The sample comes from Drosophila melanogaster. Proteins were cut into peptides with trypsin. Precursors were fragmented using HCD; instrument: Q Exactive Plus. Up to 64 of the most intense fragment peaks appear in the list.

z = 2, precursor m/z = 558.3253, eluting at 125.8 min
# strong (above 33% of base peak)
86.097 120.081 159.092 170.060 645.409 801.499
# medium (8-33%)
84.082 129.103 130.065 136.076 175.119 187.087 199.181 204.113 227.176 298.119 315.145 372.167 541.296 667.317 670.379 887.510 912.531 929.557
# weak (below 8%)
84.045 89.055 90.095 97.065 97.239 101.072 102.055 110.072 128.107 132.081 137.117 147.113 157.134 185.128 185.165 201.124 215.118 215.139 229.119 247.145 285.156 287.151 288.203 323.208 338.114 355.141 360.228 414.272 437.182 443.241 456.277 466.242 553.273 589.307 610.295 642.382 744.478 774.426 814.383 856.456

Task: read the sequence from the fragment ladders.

For precursor m/z 558.3253 and charge 2+: neutral mass 1114.636 Da.

Starting from water plus a proton (19.018), the y series reads from the C-terminus:
y1 175.119: +156.101 = R
y2 288.203: +113.084 = L/I
y(n) 645.409: +357.206 = a gap that this step does not resolve
y(n) 744.478: +99.069 = V
y(n) 801.499: +57.021 = G
y(n) 929.557: +128.058 = Q
Mass difference, last y ion to MH+: 186.09 = W

b ions: N-terminus first, starting mass one proton (1.007):
b2 315.145: +314.138 = a gap, perhaps Q + W
b3 372.167: +57.022 = G

Combined: WQGV[357.206]LR. These steps give only the mass of each gap. Read L as L or I.

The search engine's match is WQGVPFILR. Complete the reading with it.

Gap 357.206 -> PFI (357.205)
Total: 1114.629 Da calculated, 1114.636 Da from the precursor.

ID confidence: 0.99
Fragment assignments: [(86.097, "imm L/I"), (159.092, "imm W"), (801.499, "y7"), (645.409, "y5"), (120.081, "imm F"), (199.181, "internal IL-CO"), (912.531, "y8-NH3"), (298.119, "b2-NH3"), (315.145, "b2"), (227.176, "internal IL"), (372.167, "b3"), (175.119, "y1"), (929.557, "y8"), (323.208, "y5^2"), (84.045, "imm Q-NH3"), (287.151, "a2"), (101.072, "imm Q"), (355.141, "b3-NH3"), (288.203, "y2"), (285.156, "internal QGV"), (744.478, "y6")]